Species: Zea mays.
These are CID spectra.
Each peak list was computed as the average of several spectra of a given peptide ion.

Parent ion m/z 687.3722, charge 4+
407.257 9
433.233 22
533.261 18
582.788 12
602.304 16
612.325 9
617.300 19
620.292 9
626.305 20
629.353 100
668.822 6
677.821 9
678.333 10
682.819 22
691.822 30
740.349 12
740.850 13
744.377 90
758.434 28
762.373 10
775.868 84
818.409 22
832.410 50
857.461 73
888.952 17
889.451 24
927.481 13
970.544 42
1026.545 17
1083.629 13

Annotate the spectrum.
433.233 y4+, 629.353 y6+, 744.377 y7+, 857.461 y8+, 970.544 y9+, 1083.629 y10+, 533.261 b8++, 582.788 b9++, 626.305 b10++, 691.822 b11++, 740.349 b12++, 775.868 b13++, 832.410 b14++, 888.952 b15++, 612.325 y6-NH3+, 617.300 b10-H2O++, 682.819 b11-H2O++, 740.850 b12++ iso1, 889.451 b15++ iso1

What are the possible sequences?
KVC[+57.0215]TYYHLVSMPAILLIDPVTGQK (prob. 0.99)

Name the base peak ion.
That peak, m/z 629.353, is y6+: the last 6 residues (PVTGQK), charge 1+.

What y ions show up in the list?
y4, y6, y7, y8, y9 and y10.

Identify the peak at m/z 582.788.
m/z 582.788: b9++, the first 9 residues (KVCTYYHLV), charge 2+.